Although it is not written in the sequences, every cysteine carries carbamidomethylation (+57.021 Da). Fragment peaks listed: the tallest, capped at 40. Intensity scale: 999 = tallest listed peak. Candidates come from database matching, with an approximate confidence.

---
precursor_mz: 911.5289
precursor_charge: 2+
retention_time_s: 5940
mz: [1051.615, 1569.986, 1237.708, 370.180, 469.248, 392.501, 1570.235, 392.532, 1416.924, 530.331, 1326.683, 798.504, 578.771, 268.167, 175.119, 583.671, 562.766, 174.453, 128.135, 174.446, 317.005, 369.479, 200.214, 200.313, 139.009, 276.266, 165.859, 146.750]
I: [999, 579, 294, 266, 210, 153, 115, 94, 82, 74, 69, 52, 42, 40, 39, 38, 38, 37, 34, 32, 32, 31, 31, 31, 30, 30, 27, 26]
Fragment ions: 1051.615 (y9) | 1237.708 (y11) | 530.331 (y4) | 175.119 (y1)
Ranking:
1. CIIVVSVPIPVDIELR (confidence 0.90)
Mods: only the fixed ones; Elemental formula: C83H144N20O23S; Calculated monoisotopic mass: 1821.0434 Da; Mass error: -0.1 ppm; Share of listed intensity explained: 40%; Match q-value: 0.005; Order not shown by the fragments: C1-V5, S6-V7, P8-D12, I13-L15

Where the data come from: Organism: Schistosoma mansoni. Recorded for this sample: material: esophageal fragment; time: adult, 45 days after mouse infection. The proteins had been digested by trypsin.